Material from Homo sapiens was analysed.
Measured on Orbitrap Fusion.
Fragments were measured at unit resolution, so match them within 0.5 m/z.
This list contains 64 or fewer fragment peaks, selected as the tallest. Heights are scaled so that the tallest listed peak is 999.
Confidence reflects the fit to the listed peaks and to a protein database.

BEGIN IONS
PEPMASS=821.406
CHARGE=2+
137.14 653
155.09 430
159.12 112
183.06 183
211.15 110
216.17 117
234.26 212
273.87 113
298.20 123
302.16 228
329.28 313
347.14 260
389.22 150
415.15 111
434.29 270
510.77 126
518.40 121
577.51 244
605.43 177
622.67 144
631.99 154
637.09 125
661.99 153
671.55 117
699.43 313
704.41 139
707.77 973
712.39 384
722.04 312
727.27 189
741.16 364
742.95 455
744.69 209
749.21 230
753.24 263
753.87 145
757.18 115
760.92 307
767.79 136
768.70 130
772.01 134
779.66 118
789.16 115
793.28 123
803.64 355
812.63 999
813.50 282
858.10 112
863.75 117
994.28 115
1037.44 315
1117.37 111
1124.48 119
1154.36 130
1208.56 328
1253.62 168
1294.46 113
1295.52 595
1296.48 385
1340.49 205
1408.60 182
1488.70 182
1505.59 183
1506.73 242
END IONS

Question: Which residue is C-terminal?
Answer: Lysine [K].

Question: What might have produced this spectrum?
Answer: K[+8.0142]PLSGNSNSSGSESFK[+8.0142]
Probability: 99%
Lower-ranked matches: none close

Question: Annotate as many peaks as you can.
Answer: 812.63 (prec-18^2), 137.14 (y1-18), 1295.52 (y13), 155.09 (y1), 1296.48 (y13 iso1), 1208.56 (y12), 1037.44 (y10), 329.28 (b3-18), 434.29 (b4), 753.24 (y15^2), 347.14 (b3), 749.21 (y7), 302.16 (y2), 234.26 (b2), 1340.49 (b14), 1505.59 (y15), 1408.60 (y14), 605.43 (b6 or y5), 1253.62 (b13), 389.22 (y3), 1124.48 (b12), 216.17 (b2-18)